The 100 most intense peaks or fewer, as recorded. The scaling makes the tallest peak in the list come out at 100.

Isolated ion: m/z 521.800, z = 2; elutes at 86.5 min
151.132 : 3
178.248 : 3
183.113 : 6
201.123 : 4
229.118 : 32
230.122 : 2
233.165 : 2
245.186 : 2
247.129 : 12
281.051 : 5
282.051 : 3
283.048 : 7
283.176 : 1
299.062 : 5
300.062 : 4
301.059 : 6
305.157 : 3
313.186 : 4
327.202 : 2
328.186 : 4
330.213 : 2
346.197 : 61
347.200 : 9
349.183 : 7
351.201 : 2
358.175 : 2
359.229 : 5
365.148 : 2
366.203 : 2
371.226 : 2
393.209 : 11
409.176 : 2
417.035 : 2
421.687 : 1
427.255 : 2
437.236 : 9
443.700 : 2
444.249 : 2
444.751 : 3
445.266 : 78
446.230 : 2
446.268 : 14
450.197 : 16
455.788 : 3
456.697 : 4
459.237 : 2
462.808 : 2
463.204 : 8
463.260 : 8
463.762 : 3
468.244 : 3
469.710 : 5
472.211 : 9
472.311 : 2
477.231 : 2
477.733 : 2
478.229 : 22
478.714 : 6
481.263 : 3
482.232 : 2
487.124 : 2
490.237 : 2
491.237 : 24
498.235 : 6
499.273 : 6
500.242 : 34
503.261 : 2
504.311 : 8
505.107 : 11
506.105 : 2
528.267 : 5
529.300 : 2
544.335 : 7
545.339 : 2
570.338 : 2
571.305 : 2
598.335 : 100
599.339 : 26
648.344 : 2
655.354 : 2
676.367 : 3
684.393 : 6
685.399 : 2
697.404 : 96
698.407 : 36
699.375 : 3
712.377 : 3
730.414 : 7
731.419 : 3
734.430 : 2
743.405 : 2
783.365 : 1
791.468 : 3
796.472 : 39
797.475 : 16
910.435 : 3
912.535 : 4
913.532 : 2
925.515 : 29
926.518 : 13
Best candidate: ALQWVVVEV
Estimated confidence: almost certain, 99%
Also possible: -
Modified residues: none | Explained intensity: 62% | Bonds covered: 6 of 8 | Observed mass: 1041.585 Da | Stretches of unproven order: A1-Q3
Assigned peaks:
247.13 y2
346.20 y3
445.27 y4
544.34 y5
730.41 y6
313.19 b3
598.34 b5
697.40 b6
796.47 b7
925.52 b8
229.12 y2-H2O
328.19 y3-H2O
427.26 y4-H2O
570.34 a5
230.12 y2-H2O+i
347.20 y3+i
446.27 y4+i
545.34 y5+i
599.34 b5+i
698.41 b6+i
731.42 y6+i
797.48 b7+i
926.52 b8+i

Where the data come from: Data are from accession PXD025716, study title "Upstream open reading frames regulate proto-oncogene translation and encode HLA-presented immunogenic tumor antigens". The sample originates from Homo sapiens. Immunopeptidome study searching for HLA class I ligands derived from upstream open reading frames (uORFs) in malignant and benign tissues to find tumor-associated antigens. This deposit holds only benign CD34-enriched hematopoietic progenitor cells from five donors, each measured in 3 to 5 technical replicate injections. Enzyme field: none; sample not digested. Fragmentation by CID.